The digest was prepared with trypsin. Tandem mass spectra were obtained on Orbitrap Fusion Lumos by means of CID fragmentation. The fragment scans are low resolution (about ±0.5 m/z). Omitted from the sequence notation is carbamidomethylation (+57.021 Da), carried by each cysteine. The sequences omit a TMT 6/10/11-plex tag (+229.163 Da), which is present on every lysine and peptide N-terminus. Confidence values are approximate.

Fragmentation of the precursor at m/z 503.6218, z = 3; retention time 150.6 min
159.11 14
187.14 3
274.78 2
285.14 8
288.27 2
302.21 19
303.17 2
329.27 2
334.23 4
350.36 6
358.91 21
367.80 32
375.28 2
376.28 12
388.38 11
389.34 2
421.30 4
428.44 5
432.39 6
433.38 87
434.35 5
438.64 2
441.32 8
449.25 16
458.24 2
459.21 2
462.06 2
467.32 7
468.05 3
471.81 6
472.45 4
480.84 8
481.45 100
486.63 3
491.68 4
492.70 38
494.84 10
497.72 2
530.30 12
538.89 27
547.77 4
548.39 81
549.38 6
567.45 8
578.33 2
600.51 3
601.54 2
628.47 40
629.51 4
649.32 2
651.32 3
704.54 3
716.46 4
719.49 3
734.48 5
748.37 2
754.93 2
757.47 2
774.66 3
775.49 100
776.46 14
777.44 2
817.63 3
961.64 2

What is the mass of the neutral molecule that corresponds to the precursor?
The calculation (m/z − 1.00728) × 3 returns 1507.844 Da.

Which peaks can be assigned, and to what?
159.11 → immonium W
274.78 → y3 2+
329.27 → b1
358.91 → y4-H2O 2+
367.80 → y4 2+
376.28 → y1
388.38 → b5 2+
428.44 → b2
433.38 → y2
434.35 → y2 isotope
441.32 → y5 2+
472.45 → b6-H2O 2+
481.45 → b6 2+
538.89 → b7 2+
548.39 → y3
549.38 → y3 isotope
567.45 → b8 2+
628.47 → b4
629.51 → b4 isotope
716.46 → y4-H2O
734.48 → y4
775.49 → b5
776.46 → b5 isotope
961.64 → b6

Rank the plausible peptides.
VVAEFWDGK, high, 99%

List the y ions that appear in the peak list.
y1, y2, y3, y4 and y5.

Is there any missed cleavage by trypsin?
Missed sites: 0.